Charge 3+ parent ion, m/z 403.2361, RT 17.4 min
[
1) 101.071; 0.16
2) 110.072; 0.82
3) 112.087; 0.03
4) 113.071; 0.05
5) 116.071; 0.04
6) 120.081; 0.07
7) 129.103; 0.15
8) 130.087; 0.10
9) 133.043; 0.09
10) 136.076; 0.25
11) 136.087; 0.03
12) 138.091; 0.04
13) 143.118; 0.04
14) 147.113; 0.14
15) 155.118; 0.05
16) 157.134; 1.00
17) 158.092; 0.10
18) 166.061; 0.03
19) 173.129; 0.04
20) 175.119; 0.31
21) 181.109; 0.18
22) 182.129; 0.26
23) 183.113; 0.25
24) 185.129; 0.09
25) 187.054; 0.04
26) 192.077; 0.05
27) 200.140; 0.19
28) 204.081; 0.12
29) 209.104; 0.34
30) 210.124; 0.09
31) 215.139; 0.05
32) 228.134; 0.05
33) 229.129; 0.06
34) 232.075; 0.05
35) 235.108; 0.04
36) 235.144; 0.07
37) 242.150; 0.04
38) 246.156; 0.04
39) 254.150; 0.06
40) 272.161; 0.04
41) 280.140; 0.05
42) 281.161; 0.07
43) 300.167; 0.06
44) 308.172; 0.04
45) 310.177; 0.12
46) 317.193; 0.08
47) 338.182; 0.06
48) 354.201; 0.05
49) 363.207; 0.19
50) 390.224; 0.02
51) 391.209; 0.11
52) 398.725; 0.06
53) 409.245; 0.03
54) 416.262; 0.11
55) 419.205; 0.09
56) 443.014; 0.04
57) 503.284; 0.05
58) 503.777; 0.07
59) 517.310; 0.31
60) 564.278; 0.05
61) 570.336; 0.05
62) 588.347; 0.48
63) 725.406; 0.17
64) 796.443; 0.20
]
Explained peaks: 101.071 Q immonium; 110.072 H immonium; 112.087 R-17 immonium; 157.134 a2; 158.092 y1-17; 175.119 y1; 181.109 internal AH-28; 185.129 b2; 200.140 internal QV-28; 209.104 internal AH; 228.134 internal QV; 229.129 y2-17; 242.150 internal IQ; 246.156 y2; 254.150 internal ATV-18; 272.161 internal ATV; 280.140 internal AHA; 300.167 y3-17; 308.172 internal VAH; 317.193 y3; 354.201 y7-18(2+); 363.207 y7(2+); 398.725 y8(2+); 416.262 y4; 503.284 y10-18(2+); 503.777 y10-17(2+); 517.310 y5; 570.336 y6-18; 588.347 y6; 725.406 y7; 796.443 y8
Putative IDs: {"AIQVAHATVAAR": 0.99}
Elemental formula: C52H90N18O15
Mass error: +2.6 ppm
Share of listed intensity explained: 67%
Bond coverage: 9 of 11
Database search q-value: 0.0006
Precursor neutral mass: 1206.686 Da
Residues the ladder does not order: A1-I2, Q3-V4

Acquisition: The proteins underwent trypsin digestion. For these measurements the instrument was Q Exactive.